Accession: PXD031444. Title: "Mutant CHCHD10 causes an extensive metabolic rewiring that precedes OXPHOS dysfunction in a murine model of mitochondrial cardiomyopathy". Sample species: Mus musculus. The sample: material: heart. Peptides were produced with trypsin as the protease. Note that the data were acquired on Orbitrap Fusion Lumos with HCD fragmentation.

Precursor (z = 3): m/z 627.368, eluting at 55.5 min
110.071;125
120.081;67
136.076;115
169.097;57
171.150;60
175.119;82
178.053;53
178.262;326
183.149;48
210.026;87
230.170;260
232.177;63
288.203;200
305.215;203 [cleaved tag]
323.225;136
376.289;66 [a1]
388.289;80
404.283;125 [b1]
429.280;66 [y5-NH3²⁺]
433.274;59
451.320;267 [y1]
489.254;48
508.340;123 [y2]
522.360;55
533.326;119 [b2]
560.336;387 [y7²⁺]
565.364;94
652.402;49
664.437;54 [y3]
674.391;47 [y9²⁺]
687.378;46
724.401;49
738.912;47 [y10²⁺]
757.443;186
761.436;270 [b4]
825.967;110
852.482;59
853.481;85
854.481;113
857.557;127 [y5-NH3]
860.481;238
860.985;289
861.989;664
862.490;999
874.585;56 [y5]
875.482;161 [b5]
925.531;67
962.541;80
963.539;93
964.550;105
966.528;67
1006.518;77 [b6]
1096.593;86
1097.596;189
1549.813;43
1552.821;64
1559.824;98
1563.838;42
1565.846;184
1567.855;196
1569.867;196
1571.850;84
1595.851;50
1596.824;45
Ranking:
1) (+304.21)-VELDNMPLRGK(+304.21): 99%
Modified residues: a TMTpro tag on the N-terminus and a TMTpro tag on K11 | Formula: C70[13C]14H144N18[15N]4O23S | Theoretical neutral mass: 1879.0846 Da | Intensity explained: 25% | Backbone bonds with an ion: 8 of 10 | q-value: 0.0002 | From protein: Non-POU domain-containing octamer-binding protein (Nono, Q99K48) | Location: 129-139 | Organism: Mus musculus | Observed mass: 1879.082 Da | Residues the ladder does not order: L3-D4, P7-L8